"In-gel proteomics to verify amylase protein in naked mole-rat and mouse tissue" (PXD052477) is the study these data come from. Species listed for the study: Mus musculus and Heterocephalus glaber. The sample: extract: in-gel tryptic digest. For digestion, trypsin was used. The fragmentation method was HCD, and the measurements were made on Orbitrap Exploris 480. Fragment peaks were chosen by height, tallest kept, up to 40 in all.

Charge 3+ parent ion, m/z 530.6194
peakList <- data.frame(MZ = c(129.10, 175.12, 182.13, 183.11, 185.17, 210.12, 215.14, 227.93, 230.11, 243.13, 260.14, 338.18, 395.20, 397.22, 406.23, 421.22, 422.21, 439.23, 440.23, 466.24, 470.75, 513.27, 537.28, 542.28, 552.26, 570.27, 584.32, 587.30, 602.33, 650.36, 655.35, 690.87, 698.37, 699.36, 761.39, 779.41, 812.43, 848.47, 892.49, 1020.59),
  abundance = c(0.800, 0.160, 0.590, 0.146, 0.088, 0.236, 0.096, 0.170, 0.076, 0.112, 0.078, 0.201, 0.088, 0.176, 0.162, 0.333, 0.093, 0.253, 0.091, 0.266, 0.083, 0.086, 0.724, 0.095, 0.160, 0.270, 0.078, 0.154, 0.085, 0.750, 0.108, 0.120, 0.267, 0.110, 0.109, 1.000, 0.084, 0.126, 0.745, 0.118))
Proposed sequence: no confident match